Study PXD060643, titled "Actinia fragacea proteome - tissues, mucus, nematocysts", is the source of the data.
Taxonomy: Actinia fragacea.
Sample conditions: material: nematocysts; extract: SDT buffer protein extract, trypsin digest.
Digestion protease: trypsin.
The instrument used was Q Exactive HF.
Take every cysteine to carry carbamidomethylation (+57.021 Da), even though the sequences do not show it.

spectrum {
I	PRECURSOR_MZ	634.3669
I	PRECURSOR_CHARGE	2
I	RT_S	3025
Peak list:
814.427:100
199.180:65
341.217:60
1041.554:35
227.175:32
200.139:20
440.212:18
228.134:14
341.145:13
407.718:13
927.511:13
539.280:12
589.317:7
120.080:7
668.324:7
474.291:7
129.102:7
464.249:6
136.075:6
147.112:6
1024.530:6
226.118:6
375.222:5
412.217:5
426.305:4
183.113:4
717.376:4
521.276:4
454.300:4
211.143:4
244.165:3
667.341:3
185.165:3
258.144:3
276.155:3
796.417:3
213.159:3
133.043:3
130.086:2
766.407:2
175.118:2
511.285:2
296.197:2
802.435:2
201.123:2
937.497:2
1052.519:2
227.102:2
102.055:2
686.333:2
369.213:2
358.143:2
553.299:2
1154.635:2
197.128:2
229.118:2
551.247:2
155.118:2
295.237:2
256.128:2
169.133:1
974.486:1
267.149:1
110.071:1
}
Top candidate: LINLPQDVVEK (0.99)
PTMs: none
Elemental formula: C57H98N14O18
Error: +0.7 ppm
Explained intensity: 86%
Interpreted peaks:
* 147.112 = y1 +K
* 276.155 = y2 +E
* 375.222 = y3 +V
* 474.291 = y4 +V
* 589.317 = y5 +D
* 717.376 = y6 +Q
* 814.427 = y7 +P
* 407.718 = y7^2
* 927.511 = y8 +L
* 1041.554 = y9 +N
* 521.276 = y9^2
* 1154.635 = y10 +I
* 227.175 = b2 +LI
* 341.217 = b3 +N
* 454.300 = b4 +L
* 129.102 = y1-H2O
* 130.086 = y1-NH3
* 258.144 = y2-H2O
* 796.417 = y7-H2O
* 1024.530 = y9-NH3
* 199.180 = a2
* 426.305 = a4
* 200.139 = internal IN-CO
* 201.123 = internal VE-CO
* 211.143 = internal LP
* 226.118 = internal PQ
* 228.134 = internal IN
* 229.118 = internal VE
* 341.145 = internal PQD
* 440.212 = internal PQDV
* 539.280 = internal PQDVV
* 668.324 = internal PQDVVE
* 102.055 = imm E